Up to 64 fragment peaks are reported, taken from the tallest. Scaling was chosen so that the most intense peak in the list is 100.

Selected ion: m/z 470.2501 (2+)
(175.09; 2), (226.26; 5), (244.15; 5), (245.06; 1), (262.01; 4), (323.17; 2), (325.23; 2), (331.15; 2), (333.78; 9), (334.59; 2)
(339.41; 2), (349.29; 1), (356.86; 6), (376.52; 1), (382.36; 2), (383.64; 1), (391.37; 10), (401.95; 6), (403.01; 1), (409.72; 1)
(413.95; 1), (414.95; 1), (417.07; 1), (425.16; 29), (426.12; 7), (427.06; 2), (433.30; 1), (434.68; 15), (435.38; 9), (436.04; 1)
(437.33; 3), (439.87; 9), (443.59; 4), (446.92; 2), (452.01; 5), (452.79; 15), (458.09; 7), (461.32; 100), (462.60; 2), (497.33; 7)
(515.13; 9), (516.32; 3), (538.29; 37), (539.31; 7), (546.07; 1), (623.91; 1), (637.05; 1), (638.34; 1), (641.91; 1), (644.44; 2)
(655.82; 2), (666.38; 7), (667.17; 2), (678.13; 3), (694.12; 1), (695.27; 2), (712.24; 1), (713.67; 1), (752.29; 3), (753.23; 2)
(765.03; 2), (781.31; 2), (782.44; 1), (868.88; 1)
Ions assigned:
mz,ion
461.32,parent-H2O 2+
538.29,y4
425.16,y3
434.68,y7 2+
391.37,y6 2+
515.13,b5
333.78,y5 2+
426.12,y3 isotope
666.38,y5
539.31,y4 isotope
497.33,b5-H2O
401.95,b4
244.15,y2-H2O
262.01,y2
678.13,b6
516.32,b5 isotope
175.09,y1
403.01,b4 isotope
Suggested sequence: ASDKIYSR
Certainty: 99%
Other contenders: none
PTMs: none
Theoretical neutral mass: 938.4821 Da
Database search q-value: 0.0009
From protein: Large ribosomal subunit protein uL13 (rplM, A0A2T5IHD5)
Position in protein: 70-77
Taxon: Trichococcus patagoniensis
Neutral mass: 938.486 Da
Residues the ladder does not order: none

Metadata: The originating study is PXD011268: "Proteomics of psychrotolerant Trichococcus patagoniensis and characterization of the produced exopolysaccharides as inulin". Sample organism: Trichococcus patagoniensis. Sample conditions: strain: DSM 18806T; material: cells; treatment: growth at 30 °C; extract: French press lysate, in-gel tryptic digest; fraction: gel slice d. Digest: trypsin. The peptide ions were fragmented by CID; the mass spectrometer was LTQ Orbitrap. MS2 resolution: low (0.5 m/z tolerance).